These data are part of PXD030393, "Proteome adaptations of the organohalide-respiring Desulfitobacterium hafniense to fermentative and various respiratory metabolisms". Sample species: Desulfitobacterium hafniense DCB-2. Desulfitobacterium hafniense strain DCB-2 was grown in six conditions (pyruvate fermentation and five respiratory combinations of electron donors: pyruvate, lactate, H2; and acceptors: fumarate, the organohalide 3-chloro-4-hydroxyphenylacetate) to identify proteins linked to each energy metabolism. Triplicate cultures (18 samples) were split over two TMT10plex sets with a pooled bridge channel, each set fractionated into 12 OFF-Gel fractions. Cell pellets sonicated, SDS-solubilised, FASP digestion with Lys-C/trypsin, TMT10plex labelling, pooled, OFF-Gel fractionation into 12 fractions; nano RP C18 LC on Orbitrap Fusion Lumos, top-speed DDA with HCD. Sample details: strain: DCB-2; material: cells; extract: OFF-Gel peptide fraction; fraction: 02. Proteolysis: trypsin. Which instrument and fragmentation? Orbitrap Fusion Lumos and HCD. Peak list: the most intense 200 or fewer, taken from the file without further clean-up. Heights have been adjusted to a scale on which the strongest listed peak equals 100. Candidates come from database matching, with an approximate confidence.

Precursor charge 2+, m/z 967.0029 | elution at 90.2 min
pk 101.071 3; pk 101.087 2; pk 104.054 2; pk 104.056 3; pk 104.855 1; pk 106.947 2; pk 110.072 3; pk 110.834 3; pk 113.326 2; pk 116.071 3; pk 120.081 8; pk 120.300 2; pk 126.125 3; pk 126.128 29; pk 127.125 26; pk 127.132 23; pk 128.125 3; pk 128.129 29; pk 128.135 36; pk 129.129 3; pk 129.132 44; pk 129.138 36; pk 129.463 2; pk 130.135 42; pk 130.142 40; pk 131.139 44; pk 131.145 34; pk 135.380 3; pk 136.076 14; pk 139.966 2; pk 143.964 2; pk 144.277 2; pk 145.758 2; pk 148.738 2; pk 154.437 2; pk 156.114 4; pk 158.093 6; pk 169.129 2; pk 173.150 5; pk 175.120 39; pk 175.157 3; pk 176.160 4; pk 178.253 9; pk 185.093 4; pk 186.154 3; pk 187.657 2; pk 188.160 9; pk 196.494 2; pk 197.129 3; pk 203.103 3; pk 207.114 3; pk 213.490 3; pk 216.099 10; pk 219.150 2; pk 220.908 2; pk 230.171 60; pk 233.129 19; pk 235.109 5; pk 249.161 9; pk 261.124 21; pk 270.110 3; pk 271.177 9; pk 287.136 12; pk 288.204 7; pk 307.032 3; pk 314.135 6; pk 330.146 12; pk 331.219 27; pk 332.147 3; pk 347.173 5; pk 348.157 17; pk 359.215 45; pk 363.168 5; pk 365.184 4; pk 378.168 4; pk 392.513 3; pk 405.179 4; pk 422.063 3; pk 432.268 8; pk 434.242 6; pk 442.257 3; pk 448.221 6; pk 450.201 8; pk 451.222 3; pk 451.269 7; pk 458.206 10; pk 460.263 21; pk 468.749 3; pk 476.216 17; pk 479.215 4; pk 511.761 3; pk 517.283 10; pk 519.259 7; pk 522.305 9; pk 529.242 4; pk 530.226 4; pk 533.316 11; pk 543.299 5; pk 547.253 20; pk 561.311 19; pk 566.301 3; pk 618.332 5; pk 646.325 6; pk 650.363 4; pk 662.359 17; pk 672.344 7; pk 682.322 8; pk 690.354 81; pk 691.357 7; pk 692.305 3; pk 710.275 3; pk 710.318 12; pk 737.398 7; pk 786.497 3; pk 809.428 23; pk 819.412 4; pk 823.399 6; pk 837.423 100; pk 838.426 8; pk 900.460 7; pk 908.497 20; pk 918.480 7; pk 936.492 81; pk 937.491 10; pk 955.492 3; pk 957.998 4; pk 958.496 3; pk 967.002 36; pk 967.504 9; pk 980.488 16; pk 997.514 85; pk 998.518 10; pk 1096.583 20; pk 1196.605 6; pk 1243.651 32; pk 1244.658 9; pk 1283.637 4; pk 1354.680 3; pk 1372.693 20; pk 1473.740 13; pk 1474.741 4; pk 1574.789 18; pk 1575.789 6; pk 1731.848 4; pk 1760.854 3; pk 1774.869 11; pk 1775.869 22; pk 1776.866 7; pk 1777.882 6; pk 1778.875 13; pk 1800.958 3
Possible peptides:
* [TMT6plex]-ETTEFVPYSQAYIR	99%
Modified residues: a TMT 6/10/11-plex tag on the N-terminus; Error: +4.2 ppm; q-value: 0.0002; Protein match: Glycine--tRNA ligase beta subunit (glyS, B8FUJ0); Location: 576-589
Assigned peaks: 101.071 -> Imm-Q; 120.081 -> Imm-F; 126.125 -> reporter ion; 126.128 -> reporter ion; 127.125 -> reporter ion; 127.132 -> reporter ion; 128.125 -> reporter ion; 128.129 -> reporter ion; 128.135 -> reporter ion; 129.129 -> reporter ion; 129.132 -> reporter ion; 129.138 -> reporter ion; 130.135 -> reporter ion; 130.142 -> reporter ion; 131.139 -> reporter ion; 131.145 -> reporter ion; 136.076 -> Imm-Y; 158.093 -> y1-NH3; 175.120 -> y1; 185.093 -> int(TT-H2O); 197.129 -> int(VP); 203.103 -> int(TT); 207.114 -> int(AY-CO); 216.099 -> int(SQ); 230.171 -> cleaved tag; 233.129 -> int(PY-CO); 235.109 -> int(AY); 261.124 -> int(PY); 271.177 -> y2-NH3; 287.136 -> int(SQA); 288.204 -> y2; 314.135 -> int(TTE-H2O); 330.146 -> int(PYS-H2O); 331.219 -> a1; 332.147 -> int(TTE); 348.157 -> int(PYS); 359.215 -> b1; 363.168 -> int(QAY); 378.168 -> int(TEF); 432.268 -> a2; 434.242 -> y3-NH3; 450.201 -> int(YSQA); 451.269 -> y3; 460.263 -> b2; 476.216 -> int(PYSQ); 479.215 -> int(TTEF); 522.305 -> y4; 533.316 -> a3; 543.299 -> b3-H2O; 547.253 -> int(PYSQA); 561.311 -> b3; 650.363 -> y5; 662.359 -> a4; 672.344 -> b4-H2O; 690.354 -> b4; 691.357 -> b4 M+1; 710.318 -> int(PYSQAY); 737.398 -> y6; 809.428 -> a5; 819.412 -> b5-H2O; 837.423 -> b5; 838.426 -> b5 M+1; 900.460 -> y7; 908.497 -> a6; 918.480 -> b6-H2O; 936.492 -> b6; 937.491 -> b6 M+1; 957.998 -> p-H2O(2+); 958.496 -> p-H2O(2+) M+1; 967.002 -> p(2+); 967.504 -> p(2+) M+1; 980.488 -> y8-NH3; 997.514 -> y8; 998.518 -> y8 M+1; 1096.583 -> y9; 1196.605 -> b8; 1243.651 -> y10; 1244.658 -> y10 M+1; 1283.637 -> b9; 1354.680 -> y11-H2O; 1372.693 -> y11; 1473.740 -> y12; 1474.741 -> y12 M+1; 1574.789 -> y13; 1575.789 -> y13 M+1